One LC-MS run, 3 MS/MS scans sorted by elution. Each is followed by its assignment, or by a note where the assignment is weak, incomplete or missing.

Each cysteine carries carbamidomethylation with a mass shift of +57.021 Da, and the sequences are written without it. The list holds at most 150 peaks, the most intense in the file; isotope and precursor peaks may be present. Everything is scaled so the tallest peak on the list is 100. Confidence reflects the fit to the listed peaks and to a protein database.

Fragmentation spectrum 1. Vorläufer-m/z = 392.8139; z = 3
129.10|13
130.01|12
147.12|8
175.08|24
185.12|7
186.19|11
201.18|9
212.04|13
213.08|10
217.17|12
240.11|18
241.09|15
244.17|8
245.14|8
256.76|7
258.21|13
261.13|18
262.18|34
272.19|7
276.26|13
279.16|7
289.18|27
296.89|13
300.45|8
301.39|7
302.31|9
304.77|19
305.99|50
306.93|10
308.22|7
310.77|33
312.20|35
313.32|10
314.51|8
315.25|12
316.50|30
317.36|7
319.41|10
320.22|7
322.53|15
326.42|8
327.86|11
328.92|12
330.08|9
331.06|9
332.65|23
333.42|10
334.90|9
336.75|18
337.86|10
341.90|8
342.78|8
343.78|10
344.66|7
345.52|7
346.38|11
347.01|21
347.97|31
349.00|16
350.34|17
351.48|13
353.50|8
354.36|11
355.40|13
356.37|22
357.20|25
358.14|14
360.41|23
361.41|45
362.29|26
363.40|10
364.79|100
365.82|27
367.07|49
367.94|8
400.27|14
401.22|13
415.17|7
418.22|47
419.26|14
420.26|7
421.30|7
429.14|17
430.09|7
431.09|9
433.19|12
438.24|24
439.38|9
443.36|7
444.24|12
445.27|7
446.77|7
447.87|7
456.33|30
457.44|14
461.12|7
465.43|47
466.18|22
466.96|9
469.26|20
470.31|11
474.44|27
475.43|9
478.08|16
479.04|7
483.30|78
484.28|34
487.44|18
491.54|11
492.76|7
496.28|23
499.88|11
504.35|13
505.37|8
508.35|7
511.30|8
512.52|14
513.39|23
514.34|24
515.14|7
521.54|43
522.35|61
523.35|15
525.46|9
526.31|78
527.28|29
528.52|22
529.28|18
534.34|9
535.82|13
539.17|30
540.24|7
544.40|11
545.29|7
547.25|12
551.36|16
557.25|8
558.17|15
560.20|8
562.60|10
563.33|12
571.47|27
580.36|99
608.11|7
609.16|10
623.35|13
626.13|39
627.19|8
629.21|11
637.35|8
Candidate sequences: not identified

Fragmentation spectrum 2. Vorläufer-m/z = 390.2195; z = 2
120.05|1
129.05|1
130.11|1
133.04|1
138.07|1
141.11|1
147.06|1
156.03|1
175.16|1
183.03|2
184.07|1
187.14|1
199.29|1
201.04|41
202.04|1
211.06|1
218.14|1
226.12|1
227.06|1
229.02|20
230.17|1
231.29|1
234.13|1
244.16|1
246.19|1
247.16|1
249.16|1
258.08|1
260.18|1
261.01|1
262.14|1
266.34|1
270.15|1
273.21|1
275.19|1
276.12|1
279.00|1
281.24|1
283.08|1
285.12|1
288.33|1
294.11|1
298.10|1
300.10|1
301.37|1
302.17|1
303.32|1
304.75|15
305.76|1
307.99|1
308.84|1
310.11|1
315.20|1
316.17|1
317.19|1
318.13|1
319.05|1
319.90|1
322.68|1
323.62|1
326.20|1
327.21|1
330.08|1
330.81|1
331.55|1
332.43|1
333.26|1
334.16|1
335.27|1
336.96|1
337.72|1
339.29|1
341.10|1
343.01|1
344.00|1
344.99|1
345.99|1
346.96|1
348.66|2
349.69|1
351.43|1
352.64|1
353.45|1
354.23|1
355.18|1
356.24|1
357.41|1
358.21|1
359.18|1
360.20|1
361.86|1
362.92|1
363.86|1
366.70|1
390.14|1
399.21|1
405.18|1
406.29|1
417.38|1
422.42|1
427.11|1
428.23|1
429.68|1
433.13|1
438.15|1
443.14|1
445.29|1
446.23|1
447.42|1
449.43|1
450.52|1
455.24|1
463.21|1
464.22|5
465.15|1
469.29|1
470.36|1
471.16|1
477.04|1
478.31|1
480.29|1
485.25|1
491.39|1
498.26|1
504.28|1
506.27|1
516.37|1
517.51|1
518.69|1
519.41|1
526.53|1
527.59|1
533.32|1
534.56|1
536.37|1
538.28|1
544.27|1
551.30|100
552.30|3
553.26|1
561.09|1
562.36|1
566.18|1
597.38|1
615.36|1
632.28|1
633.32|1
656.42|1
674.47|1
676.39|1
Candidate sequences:
1. DISFVAK (probable, 95%)
Chemical formula: C36H58N8O11; Calculated mass: 778.4225 Da; Explained intensity: 69%; Backbone bonds with an ion: 2 of 6; Organism: Mesomycoplasma hyopneumoniae; Residues whose order the peaks leave open: D1-I2, F4-K7
Annotated peaks:
  464.22 y4+
  551.30 y5+
  229.02 b2+
  201.04 a2+
  465.15 y4+ iso1
  552.30 y5+ iso1

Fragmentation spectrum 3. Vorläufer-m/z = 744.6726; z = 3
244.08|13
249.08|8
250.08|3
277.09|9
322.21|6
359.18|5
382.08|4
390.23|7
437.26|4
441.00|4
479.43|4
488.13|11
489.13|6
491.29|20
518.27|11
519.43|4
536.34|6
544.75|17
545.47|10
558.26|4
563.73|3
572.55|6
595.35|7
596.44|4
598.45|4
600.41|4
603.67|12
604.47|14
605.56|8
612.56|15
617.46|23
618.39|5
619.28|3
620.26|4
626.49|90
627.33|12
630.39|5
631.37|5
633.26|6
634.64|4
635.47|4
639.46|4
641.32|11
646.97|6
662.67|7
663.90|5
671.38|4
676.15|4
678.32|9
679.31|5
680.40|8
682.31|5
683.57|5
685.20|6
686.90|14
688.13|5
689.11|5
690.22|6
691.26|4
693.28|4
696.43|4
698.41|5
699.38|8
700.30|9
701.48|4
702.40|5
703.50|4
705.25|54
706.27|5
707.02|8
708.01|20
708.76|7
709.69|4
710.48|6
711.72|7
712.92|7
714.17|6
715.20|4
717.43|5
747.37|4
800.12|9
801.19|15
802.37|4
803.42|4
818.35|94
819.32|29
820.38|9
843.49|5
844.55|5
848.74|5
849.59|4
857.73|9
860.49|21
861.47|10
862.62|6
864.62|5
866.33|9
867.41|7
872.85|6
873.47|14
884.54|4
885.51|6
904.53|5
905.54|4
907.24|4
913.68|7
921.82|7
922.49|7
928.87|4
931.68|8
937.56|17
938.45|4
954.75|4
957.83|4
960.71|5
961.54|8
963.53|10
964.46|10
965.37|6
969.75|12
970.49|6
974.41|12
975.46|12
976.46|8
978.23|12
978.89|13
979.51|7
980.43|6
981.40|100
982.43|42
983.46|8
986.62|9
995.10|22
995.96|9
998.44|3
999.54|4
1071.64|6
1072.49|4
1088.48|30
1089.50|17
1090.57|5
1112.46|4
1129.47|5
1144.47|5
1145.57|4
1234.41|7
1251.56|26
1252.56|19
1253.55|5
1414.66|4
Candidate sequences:
1. YIIQDNINNYYSNEEDPK (confident, 99%)
Chemical formula: C98H142N24O36; Calculated mass: 2231.0019 Da; Explained intensity: 49%; Backbone bonds with an ion: 13 of 17; Organism: Mesomycoplasma hyopneumoniae; Residues whose order the peaks leave open: Y1-I2, S12-E14, P17-K18
Annotated peaks:
  244.08 y2+
  359.18 y3+
  488.13 y4+
  818.35 y7+
  981.40 y8+
  491.29 y8++
  1144.47 y9+
  686.90 y11++
  857.73 y14++
  978.89 y16++
  277.09 b2+
  390.23 b3+
  518.27 b4+
  633.26 b5+
  747.37 b6+
  860.49 b7+
  974.41 b8+
  1088.48 b9+
  544.75 b9++
  1251.56 b10+
  626.49 b10++
  1414.66 b11+
  708.01 b11++
  937.56 b15++
  995.10 b16++
  249.08 a2+
  617.46 b10-H2O++ or y5+
  519.43 b4+ iso1
  819.32 y7+ iso1
  861.47 b7+ iso1
  982.43 y8+ iso1
  1089.50 b9+ iso1
  1145.57 y9+ iso1
  1252.56 b10+ iso1

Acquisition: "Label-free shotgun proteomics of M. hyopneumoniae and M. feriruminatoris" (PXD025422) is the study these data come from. Species in the dataset: Mesomycoplasma hyopneumoniae 232 and Mycoplasma feriruminatoris. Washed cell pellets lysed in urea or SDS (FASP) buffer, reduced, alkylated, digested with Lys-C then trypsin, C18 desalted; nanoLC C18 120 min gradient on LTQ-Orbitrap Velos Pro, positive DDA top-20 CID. Conditions of this sample: strain: 232; material: cells; medium: Hayflick medium without glucose with 0.5% sodium pyruvate; time: 48 h growth. Protein digestion was performed with trypsin. Instrument and fragmentation method: LTQ Orbitrap Velos, CID. Fragment tolerance: 0.5 m/z.